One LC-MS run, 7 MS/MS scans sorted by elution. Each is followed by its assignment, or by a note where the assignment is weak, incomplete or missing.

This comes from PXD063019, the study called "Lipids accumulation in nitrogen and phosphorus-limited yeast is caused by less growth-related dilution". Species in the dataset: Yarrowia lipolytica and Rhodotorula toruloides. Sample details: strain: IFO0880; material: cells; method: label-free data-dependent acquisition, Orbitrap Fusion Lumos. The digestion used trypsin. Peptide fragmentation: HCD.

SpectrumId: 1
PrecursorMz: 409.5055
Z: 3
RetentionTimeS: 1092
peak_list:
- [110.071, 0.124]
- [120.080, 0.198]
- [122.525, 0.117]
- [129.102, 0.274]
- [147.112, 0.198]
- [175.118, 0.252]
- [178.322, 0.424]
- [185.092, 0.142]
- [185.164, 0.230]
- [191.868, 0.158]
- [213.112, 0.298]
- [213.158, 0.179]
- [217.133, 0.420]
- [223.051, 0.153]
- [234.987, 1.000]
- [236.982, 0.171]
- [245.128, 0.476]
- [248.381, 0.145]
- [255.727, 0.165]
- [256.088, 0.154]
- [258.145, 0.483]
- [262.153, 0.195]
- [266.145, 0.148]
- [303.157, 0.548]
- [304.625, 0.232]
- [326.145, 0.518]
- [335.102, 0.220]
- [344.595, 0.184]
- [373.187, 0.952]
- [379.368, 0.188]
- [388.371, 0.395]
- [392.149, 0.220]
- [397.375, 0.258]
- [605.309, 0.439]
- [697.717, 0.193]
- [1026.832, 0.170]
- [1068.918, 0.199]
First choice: unknown

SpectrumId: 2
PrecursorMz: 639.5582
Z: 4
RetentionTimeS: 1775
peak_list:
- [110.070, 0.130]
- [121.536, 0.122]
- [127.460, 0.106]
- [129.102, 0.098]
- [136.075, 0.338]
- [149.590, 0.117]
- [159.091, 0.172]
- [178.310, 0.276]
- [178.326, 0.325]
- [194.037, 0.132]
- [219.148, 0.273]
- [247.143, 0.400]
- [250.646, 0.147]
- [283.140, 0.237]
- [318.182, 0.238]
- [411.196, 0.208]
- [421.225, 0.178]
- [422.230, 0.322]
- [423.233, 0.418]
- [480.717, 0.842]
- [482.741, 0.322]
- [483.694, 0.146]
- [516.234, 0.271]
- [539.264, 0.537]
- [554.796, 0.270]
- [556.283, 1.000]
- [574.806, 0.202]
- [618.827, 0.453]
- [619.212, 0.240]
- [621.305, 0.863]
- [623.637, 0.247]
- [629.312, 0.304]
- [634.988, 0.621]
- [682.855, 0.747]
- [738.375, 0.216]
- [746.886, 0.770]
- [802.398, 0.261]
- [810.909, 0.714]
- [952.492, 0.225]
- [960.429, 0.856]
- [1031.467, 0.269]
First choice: YNNGGFPGQQQQQRPPQQPETR (90%)
Molecular formula: C108H163N37O36
Assigned peaks: {"746.886": "y12++", "682.855": "y11++", "810.909": "y13++", "634.988": "y16+++", "618.827": "y10++", "136.075": "Imm-Y", "554.796": "y9++", "802.398": "y13-NH3++", "283.140": "int(PGQ)", "952.492": "y8+", "738.375": "y12-NH3++", "411.196": "int(PGQQ)"}

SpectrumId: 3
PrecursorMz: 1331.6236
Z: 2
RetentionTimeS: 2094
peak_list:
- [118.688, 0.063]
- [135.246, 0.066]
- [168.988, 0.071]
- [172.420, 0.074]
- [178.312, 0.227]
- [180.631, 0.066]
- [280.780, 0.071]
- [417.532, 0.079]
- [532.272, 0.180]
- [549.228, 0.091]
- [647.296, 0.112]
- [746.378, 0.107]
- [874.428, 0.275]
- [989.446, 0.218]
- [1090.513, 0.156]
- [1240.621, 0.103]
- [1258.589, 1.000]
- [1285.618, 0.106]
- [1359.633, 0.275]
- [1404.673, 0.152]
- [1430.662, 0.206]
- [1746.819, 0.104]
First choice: unidentified

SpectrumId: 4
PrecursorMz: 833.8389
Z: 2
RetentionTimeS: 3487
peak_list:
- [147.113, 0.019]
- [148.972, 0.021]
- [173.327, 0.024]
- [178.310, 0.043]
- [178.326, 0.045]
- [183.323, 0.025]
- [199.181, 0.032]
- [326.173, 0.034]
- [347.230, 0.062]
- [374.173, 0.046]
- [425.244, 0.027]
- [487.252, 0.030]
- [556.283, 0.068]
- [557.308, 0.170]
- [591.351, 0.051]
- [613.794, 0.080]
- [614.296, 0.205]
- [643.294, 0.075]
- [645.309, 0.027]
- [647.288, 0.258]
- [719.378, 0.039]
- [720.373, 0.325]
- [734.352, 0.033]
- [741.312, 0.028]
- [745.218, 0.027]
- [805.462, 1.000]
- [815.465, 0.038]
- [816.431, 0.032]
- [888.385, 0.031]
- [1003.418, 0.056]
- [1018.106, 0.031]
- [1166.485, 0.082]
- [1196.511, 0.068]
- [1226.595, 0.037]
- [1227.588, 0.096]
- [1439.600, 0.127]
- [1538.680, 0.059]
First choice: EDEPPC[Nethylmaleimide]EVPGC[Nethylmaleimide]GGK (75%)
Assigned peaks: {"647.288": "y11++", "643.294": "y6+", "1196.511": "y10+", "147.113": "y1+"}

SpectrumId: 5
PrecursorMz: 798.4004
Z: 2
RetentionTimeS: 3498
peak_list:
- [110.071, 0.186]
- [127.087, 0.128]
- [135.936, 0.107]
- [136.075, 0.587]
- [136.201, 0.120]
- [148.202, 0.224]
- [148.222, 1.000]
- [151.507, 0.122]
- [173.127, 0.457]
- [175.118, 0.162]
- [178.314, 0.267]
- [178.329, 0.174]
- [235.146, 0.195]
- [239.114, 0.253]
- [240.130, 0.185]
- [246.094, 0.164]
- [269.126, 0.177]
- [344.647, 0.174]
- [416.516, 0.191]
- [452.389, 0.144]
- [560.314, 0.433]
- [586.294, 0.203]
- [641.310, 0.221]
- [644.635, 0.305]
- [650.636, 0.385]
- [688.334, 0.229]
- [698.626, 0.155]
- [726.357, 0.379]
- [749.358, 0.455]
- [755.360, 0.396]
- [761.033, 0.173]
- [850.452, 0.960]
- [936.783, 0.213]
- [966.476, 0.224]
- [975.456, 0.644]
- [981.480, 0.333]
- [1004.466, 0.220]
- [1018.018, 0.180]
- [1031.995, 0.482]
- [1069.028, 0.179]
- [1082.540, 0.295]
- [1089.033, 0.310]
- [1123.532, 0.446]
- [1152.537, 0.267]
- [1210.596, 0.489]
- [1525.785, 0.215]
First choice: unassigned

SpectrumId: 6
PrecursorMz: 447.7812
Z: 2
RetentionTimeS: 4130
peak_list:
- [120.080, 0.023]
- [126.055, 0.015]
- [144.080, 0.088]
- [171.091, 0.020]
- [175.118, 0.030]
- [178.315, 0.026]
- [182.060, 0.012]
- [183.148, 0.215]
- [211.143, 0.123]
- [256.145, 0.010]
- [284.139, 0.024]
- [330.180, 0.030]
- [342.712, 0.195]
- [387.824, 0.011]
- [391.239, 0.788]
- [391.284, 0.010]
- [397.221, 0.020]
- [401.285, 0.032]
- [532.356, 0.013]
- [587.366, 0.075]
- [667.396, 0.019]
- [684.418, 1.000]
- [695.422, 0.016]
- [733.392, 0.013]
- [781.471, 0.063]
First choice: LPPWLIR (75%) / LPPWILR (10%)
Assigned peaks, taking the likeliest candidate: {"684.418": "y5+", "391.239": "y6++", "183.148": "a2+", "342.712": "y5++", "211.143": "b2+", "587.366": "y4+", "781.471": "y6+", "401.285": "y3+", "175.118": "y1+", "284.139": "int(PW)", "397.221": "int(PWL)", "667.396": "y5-NH3+", "256.145": "int(PW-CO)"}

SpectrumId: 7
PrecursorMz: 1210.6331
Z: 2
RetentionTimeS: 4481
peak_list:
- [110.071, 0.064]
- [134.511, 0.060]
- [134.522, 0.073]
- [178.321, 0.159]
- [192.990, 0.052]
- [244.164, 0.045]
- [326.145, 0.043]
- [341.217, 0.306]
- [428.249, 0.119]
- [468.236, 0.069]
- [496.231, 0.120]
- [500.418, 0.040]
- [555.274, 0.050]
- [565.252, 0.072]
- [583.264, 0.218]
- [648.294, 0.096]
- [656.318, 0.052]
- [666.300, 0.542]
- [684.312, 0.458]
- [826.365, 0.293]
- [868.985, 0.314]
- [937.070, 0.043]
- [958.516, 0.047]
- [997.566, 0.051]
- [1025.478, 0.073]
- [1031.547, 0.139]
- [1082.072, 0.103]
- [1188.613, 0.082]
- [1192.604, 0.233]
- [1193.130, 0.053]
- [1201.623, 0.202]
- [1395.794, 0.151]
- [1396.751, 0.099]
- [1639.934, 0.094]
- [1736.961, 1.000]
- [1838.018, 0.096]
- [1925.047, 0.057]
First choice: no peptide assigned